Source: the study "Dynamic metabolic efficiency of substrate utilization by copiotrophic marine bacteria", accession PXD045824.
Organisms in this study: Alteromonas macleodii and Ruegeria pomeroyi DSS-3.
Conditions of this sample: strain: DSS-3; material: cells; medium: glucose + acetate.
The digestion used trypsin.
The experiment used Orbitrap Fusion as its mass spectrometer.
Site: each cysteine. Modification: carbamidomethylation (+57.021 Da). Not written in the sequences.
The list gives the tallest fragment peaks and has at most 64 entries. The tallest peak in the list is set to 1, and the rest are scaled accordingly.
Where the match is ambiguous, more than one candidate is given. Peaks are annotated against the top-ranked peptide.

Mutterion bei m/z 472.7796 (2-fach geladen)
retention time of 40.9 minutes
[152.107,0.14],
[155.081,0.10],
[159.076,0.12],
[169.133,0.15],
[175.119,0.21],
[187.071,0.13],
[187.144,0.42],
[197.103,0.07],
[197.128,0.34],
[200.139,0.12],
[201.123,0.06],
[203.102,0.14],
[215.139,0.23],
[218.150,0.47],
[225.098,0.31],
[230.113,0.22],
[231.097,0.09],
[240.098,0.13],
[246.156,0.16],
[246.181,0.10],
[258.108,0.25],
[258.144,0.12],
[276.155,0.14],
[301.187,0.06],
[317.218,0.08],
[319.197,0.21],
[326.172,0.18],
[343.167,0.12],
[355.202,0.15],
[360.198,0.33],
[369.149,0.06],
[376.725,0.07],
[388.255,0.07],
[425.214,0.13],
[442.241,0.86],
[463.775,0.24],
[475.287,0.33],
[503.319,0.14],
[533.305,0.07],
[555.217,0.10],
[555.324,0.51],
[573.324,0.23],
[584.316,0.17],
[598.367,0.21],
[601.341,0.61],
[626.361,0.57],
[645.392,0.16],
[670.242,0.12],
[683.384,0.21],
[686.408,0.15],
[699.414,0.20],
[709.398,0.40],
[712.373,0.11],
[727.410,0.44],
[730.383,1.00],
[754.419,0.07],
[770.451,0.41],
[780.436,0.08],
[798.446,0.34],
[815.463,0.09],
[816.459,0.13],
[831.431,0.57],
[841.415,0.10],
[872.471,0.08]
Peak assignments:
218.150 → y2 +AK
319.197 → y3 +T
503.319 → y5 +LA
442.241 → b4
555.324 → b5 +L
626.361 → b6 +A
727.410 → b7 +T
798.446 → b8 +A
200.139 → y2-H2O
201.123 → y2-NH3
301.187 → y3-H2O
197.103 → b2-NH3
425.214 → b4-NH3
709.398 → b7-H2O
355.202 → b7-H2O++
780.436 → b8-H2O
598.367 → a6
699.414 → a7
770.451 → a8
463.775 → parent-H2O++
Putative peptide: RGIDLATAK (99%)
Error: -0.5 ppm | Protein match: Chaperonin GroEL (groEL, Q5LV15) | Location: 118-126 | Organism: Ruegeria pomeroyi | Measured neutral mass: 943.545 Da | Order not shown by the fragments: R1-D4
Probably mixed in: LTEQLNAR (2+, m/z 472.76): y1 175.119, b2 215.139, y2 246.156, y3 360.198, y5 601.341, y6 730.383, y7 831.431